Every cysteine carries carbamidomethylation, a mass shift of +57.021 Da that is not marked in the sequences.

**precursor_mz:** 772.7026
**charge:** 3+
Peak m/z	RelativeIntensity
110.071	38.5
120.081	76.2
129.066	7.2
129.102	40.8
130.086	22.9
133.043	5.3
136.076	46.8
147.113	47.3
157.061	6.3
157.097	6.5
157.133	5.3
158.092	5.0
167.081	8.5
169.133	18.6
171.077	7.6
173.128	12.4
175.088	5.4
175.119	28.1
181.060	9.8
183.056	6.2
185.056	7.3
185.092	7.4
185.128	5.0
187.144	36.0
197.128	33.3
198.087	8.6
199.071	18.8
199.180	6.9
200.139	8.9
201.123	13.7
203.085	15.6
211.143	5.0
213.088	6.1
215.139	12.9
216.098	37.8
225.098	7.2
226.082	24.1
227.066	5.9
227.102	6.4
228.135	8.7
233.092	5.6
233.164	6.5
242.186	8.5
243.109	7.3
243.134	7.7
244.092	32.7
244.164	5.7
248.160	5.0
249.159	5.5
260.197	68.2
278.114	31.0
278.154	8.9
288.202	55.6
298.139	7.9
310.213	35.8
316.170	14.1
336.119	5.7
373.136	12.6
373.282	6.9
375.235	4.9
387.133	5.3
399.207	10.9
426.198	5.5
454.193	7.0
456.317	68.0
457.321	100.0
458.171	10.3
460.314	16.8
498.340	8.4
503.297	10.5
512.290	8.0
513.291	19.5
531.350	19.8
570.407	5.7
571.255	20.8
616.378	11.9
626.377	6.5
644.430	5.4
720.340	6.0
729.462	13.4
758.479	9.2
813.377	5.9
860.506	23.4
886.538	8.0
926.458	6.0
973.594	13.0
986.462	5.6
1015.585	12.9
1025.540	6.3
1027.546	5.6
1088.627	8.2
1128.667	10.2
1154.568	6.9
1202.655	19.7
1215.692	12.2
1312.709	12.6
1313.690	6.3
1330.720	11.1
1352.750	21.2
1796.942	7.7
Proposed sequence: NEEM(+15.99)NAMQHSLEQNIASILK (prob. 0.55); alternatively NEEMNAM(+15.99)QHSLEQNIASILK (prob. 0.40)
Observed mass: 2315.086 Da
Fragment assignments under the best match:
- imm H, 110.071
- y1-H2O+, 129.102
- y1-NH3+, 130.086
- y1+, 147.113
- y3++, 187.144
- a2+, 216.098
- b2-H2O+, 226.082
- b2-NH3+, 227.066
- y2-H2O+, 242.186
- b2+, 244.092
- y2+, 260.197
- b3+, 373.136
- y3+, 373.282
- y4+, 460.314
- y5+, 531.350
- y6+, 644.430
- y7+, 758.479
- y8+, 886.538
- y9+, 1015.585
- y10+, 1128.667
- y11+, 1215.692
- y12+, 1352.750
- y16+, 1796.942

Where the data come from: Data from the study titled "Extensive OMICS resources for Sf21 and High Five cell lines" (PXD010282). The study covers Spodoptera frugiperda and Trichoplusia ni. Conditions of this sample: strain: Sf21; material: cells; extract: tryptic peptides, high pH reversed-phase prefractionated; method: MaxQuant Andromeda peak list, HCD FTMS. The proteins were cleaved with trypsin. The peak lists were processed by MaxQuant, which moves fragments of known charge to their 1+ m/z.